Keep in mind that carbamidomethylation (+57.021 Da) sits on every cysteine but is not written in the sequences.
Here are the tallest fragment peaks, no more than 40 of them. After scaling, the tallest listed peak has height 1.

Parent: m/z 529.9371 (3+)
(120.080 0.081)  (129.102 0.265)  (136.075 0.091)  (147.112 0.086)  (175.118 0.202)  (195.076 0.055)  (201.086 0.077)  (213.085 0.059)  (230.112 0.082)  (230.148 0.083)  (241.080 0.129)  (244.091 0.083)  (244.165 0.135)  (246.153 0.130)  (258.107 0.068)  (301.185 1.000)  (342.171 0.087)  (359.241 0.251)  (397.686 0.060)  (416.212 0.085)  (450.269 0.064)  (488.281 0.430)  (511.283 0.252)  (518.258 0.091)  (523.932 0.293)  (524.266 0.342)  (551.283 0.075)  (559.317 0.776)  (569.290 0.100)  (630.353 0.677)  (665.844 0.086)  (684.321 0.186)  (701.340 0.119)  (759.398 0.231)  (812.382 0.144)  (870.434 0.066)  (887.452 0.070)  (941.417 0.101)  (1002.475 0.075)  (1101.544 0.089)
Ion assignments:
  175.12 y1
  201.09 int(EA)
  230.11 a2
  230.15 int(TK)
  241.08 b2-NH3
  244.09 int(DQ)
  246.15 y2
  258.11 b2
  342.17 b6-H2O^2
  359.24 y3
  488.28 y4
  523.93 precursor-H2O^3
  524.27 precursor-NH3^3
  551.28 y10^2
  559.32 y5
  569.29 b5-NH3
  630.35 y6
  665.84 y12^2
  684.32 b6-NH3
  701.34 b6
  759.40 y7
  812.38 b7-NH3
  870.43 y8-NH3
  887.45 y8
  941.42 b8-NH3
  1002.48 y9
  1101.54 y10
Candidates:
- QETKVDQEAAELAR, 0.99
Calculated monoisotopic mass: 1586.7900 Da
Precursor mass error: -0.3 ppm
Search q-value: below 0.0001
Taxon: Caenorhabditis elegans
Measured neutral mass: 1586.789 Da
Order not shown by the fragments: Q1-E2, T3-K4

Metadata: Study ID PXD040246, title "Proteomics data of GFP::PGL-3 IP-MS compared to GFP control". Material from Caenorhabditis elegans was analysed. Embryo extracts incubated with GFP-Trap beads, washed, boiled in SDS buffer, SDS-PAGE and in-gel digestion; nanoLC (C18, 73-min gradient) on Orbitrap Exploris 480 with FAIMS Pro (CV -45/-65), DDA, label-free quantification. Sample details: material: embryos; treatment: heat stress (26 °C); extract: GFP-Trap immunoprecipitation. Cleavage enzyme: trypsin. Peptides were fragmented with HCD and the spectra were recorded on Orbitrap Exploris 480.